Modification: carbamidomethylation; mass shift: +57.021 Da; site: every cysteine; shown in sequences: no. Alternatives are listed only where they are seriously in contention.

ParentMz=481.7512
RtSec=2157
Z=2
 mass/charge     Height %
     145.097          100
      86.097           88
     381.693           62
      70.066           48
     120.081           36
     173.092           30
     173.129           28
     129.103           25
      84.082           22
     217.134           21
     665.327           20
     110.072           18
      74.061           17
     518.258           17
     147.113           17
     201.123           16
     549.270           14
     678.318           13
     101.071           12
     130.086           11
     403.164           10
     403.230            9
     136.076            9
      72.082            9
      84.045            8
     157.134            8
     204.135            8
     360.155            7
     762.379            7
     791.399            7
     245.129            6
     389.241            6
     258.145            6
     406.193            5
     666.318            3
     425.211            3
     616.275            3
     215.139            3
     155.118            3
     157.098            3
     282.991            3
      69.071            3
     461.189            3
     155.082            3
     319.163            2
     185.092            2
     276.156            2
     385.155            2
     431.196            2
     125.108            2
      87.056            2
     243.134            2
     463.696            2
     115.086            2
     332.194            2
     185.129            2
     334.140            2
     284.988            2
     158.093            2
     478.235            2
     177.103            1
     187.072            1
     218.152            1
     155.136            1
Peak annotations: [(147.113, "y1 +K"), (218.152, "y2 +A"), (332.194, "y3 +N"), (403.230, "y4 +A"), (518.258, "y5 +D"), (665.327, "y6 +F"), (762.379, "y7 +P"), (381.693, "y7++"), (425.211, "y8++ +S"), (201.123, "b2 +IS"), (129.103, "y1-H2O"), (130.086, "y1-NH3"), (173.129, "a2"), (157.098, "internal SP-CO"), (185.092, "internal SP"), (187.072, "internal DA"), (217.134, "internal PF-CO"), (245.129, "internal PF"), (334.140, "internal FDA"), (360.155, "internal PFD"), (431.196, "internal PFDA"), (616.275, "internal PFDANA"), (70.066, "imm(P)"), (84.082, "imm(K-NH3)"), (86.097, "imm(L/I)"), (87.056, "imm(N)"), (120.081, "imm(F)")]
Interpretation: ISPFDANAK, probability 99%
PTMs: none; Formula: C43H67N11O14; Theoretical neutral mass: 961.4869 Da; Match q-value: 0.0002; Protein: Peptide chain release factor 2 (prfB, P55999); Position in protein: 203-211; Organism: Helicobacter pylori
Probable co-eluting peptide: TALECLEK, 2+, precursor 482.24. Ions: b2 173.092, y2 276.156, y3 389.241, y4 549.270, y5 678.318, y6 791.399

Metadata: Sample conditions: organism: Helicobacter pylori. The digestion used trypsin.